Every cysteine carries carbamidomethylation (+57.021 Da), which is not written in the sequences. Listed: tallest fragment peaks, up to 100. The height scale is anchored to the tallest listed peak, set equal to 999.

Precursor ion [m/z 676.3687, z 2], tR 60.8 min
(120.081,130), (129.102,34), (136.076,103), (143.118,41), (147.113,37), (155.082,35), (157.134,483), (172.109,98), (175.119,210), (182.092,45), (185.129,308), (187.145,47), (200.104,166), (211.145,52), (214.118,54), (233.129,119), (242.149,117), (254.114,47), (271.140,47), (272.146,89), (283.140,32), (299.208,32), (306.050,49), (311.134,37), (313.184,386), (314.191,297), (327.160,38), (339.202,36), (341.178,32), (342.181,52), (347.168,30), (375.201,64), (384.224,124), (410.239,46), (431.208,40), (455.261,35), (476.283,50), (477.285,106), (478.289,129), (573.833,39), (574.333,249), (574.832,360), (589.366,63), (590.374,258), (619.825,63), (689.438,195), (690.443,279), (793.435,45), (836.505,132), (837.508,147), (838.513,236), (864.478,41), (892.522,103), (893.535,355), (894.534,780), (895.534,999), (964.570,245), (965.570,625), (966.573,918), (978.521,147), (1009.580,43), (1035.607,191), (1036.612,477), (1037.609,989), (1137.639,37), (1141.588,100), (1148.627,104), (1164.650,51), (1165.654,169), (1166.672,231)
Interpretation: IPYNAFEVLGTK (90%)
Mods: none; Chemical formula: C64H98N14O18; Theoretical neutral mass: 1350.7184 Da; Precursor error: +3.3 ppm; Cleavages seen: 6 of 11; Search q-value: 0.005; Protein match: Hypothetical transglycosylase (BruAb1_0031, Q57FY3); Protein positions: 161-172; Order not fixed by the main ion series: F6-T11
Explained peaks:
y9	978.521
imm(F)	120.081
imm(Y)	136.076
y10	1141.588
y11²⁺	619.825
b2	211.145
y7	793.435
y8	864.478
y1	147.113
y1-H2O	129.102

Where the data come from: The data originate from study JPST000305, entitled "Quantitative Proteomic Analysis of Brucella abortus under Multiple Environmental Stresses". Species sampled: Brucella abortus. The proteins were cleaved with trypsin. Data were collected on Q Exactive.